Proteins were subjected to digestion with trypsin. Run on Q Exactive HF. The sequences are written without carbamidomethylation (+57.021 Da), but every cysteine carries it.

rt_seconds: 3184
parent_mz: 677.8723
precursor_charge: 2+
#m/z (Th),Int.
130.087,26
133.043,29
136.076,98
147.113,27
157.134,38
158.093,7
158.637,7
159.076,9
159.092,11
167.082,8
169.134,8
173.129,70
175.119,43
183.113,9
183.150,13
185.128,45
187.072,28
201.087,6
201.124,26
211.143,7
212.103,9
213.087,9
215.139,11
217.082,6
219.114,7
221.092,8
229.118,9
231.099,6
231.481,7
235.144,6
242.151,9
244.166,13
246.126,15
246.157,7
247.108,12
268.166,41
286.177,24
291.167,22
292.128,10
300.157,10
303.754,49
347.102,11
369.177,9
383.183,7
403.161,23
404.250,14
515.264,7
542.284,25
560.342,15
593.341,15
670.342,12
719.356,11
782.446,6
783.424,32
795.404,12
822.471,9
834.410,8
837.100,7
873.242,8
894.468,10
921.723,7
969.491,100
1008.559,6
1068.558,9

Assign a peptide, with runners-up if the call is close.
QYQLYVGVLGSK
Confidence: confident

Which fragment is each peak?
m/z 130.087: y1-NH3
m/z 136.076: immonium Y
m/z 147.113: y1
m/z 291.167: y3
m/z 292.128: b2
m/z 403.161: b3-NH3
m/z 404.250: y4
m/z 515.264: b4-H2O
m/z 560.342: y6
m/z 795.404: b6
m/z 822.471: y8
m/z 834.410: b7-H2O

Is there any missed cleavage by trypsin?
It has none.

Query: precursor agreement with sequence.
The error is +0.6 ppm, given a calculated m/z of 677.8719.